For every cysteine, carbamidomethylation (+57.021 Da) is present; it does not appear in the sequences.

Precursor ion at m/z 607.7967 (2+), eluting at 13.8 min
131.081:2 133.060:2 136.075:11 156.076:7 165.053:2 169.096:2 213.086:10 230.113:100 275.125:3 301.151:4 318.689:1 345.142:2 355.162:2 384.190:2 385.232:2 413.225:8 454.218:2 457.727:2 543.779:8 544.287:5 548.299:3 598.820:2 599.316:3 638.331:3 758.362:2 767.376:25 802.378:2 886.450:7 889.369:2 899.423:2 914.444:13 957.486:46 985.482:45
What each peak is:
y1 +N	133.06
y2 +P	230.11
y3 +A	301.15
y8	802.38
b4	413.23
b7 +PGA	638.33
b8 +E	767.38
b8^2	384.19
b9 +F	914.44
b9^2	457.73
b10 +A	985.48
y2-NH3	213.09
a4	385.23
a9	886.45
a10	957.49
AP internal	169.10
PGAE internal	355.16
Top hit: NRAAPGAEFAPN - 99%
Mods: none
Formula: C52H79N17O17
Calculated monoisotopic mass: 1213.5840 Da
Matched intensity: 83%
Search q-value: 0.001
Precursor neutral mass: 1213.579 Da
Specificity: one end was not made by the enzyme
Residues the ladder does not order: N1-A4, P5-A7

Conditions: The peptides result from digestion with chymotrypsin. The measurements used Q Exactive as the mass spectrometer and HCD for fragmentation.